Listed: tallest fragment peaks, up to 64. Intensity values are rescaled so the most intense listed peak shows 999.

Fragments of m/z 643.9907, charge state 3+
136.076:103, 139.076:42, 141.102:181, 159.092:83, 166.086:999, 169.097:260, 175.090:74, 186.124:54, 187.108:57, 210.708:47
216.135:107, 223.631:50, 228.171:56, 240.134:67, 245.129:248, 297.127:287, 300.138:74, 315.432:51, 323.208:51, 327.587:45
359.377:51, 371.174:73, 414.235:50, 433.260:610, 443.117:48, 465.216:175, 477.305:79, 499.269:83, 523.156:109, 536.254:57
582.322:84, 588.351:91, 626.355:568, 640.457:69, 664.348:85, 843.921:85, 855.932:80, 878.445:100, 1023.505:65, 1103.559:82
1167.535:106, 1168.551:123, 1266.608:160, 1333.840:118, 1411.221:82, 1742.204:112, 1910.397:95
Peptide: PFSKKDWYDVKAPAMF (0.99)
Mods: none | Theoretical neutral mass: 1928.9495 Da | Precursor error: +0.4 ppm | Share of listed intensity explained: 52% | Bonds covered: 8 of 15 | Protein: Small ribosomal subunit protein eS1 (RPS3A, P61247) | Residues: 24-39 | Stretches of unproven order: P1-F2, S3-K5, D6-Y8, D9-V10, P13-A14
Matched peaks:
m/z 136.076: Imm-Y
m/z 141.102: int. AP-CO
m/z 159.092: Imm-W
m/z 166.086: y1
m/z 169.097: int. AP
m/z 216.135: int. SK
m/z 228.171: int. VK
m/z 240.134: int. APA
m/z 245.129: b2
m/z 297.127: y2
m/z 300.138: int. PAM
m/z 371.174: int. APAM
m/z 414.235: int. DVKA
m/z 465.216: y4
m/z 536.254: y5
m/z 588.351: b5
m/z 664.348: y6
m/z 878.445: y8
m/z 1023.505: y9-H2O
m/z 1266.608: b10

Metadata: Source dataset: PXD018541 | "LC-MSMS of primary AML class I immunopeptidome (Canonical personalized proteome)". Species: Homo sapiens. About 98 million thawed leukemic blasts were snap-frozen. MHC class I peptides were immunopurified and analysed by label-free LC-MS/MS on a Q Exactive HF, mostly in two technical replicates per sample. Recorded for this sample: material: leukemic blasts; clinical group: acute myeloid leukemia; extract: MHC class I peptides. No protease was used to prepare these peptides. Instrument = Q Exactive HF.